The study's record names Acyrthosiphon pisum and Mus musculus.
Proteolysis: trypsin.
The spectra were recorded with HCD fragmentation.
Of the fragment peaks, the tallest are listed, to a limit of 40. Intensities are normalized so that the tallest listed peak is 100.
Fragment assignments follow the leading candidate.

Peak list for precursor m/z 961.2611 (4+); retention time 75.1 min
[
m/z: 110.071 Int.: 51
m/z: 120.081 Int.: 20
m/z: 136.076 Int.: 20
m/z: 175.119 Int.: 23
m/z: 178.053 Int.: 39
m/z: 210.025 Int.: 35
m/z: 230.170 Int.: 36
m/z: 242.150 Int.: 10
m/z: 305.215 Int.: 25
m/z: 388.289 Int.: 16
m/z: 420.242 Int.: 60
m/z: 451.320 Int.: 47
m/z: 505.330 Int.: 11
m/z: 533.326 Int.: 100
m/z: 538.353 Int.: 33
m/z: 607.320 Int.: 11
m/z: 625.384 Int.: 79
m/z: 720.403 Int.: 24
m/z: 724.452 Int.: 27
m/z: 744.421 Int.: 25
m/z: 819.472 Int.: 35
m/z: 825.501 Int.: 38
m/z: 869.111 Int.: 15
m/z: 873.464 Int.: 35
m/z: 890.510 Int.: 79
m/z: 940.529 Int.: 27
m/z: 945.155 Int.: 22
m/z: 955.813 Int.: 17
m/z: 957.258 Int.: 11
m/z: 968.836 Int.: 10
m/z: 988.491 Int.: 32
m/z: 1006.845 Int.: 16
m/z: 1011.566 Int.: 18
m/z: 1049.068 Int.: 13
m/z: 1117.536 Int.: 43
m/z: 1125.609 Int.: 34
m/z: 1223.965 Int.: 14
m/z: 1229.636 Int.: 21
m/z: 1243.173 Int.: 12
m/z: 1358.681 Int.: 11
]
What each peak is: {"110.071": "imm H", "120.081": "imm F", "242.150": "int. LQ", "305.215": "intact tag", "420.242": "b1", "451.320": "y1", "505.330": "a2", "533.326": "b2", "538.353": "y2", "625.384": "y3", "724.452": "y4", "744.421": "b4", "825.501": "y5", "873.464": "b5", "940.529": "y6", "1011.566": "y7", "1049.068": "y13²⁺", "1125.609": "y8", "1229.636": "b8", "1243.173": "y16²⁺"}
Call: [+304.2071]-DIPNENELQFQIK[+304.2071]EC[+57.0215]HLNADTVSSK[+304.2071] (very strong)
Modified residues: a TMTpro tag on the N-terminus, a TMTpro tag on K13, carbamidomethylation on C15 and a TMTpro tag on K25 | Molecular formula: C148[13C]21H272N38[15N]6O54S | Error: +0.4 ppm | Backbone bonds with an ion: 15 of 24 | Protein: AP-2 complex subunit beta (Ap2b1, Q9DBG3) | Residues: 843-867 | Organism: Mus musculus